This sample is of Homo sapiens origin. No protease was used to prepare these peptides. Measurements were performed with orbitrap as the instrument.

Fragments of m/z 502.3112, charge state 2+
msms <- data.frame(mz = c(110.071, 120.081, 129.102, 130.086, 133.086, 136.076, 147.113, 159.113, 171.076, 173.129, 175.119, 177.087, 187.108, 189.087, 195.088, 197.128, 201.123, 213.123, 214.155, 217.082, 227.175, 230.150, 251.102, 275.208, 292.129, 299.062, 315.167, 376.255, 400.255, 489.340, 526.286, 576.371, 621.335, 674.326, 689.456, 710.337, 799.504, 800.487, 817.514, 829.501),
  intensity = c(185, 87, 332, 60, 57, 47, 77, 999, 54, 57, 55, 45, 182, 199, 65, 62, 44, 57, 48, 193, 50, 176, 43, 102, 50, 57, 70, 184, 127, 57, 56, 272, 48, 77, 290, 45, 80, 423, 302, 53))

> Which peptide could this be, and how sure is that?
  INSSIITKK [98%]

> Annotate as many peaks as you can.
mz,ion
129.102,y(1)-H2O
130.086,y(1)-NH3
147.113,y(1)
275.208,y(2)
315.167,b(3)
376.255,y(3)
489.340,y(4)
689.456,y(6)

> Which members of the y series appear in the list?
y1, y2, y3, y4 and y6.

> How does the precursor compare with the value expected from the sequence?
The calculated m/z equals 502.3109; accordingly, the error equals +0.5 ppm.

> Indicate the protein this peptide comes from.
Olfactory receptor 9G1 (OR9G1, Q8NH87), residues 153 to 161; it is shared, with other genes numbering 1.

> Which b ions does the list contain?
b3.